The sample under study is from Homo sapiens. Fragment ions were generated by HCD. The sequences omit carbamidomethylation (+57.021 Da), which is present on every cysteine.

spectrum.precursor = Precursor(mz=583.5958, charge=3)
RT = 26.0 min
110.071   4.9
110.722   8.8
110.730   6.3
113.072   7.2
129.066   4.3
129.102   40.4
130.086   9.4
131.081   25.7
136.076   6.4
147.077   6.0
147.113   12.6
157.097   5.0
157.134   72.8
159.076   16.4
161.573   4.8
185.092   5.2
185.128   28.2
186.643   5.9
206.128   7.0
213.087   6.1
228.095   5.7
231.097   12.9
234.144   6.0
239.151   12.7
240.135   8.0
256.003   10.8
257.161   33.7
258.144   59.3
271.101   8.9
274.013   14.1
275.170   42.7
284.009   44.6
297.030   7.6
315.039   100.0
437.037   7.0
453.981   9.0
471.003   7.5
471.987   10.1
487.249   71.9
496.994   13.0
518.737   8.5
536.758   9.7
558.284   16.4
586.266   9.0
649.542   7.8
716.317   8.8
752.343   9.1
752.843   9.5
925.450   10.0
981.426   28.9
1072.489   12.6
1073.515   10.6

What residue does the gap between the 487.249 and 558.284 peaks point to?
The spacing of 71.035 matches alanine (A), whose residue mass is 71.037.

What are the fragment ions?
110.071: H immonium; 129.102: y1-H2O+; 130.086: y1-NH3+; 131.081: a2+; 147.113: y1+; 159.076: b2+; 228.095: b3-H2O+; 257.161: y2-H2O+; 258.144: y2-NH3+; 275.170: y2+; 487.249: y4+; 536.758: y9++; 558.284: y5+; 752.343: y13++; 752.843: y13++ isotope; 925.450: y8+; 1072.489: y9+

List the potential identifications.
ASSSNTEFETHAPDQK (near certain, 99%)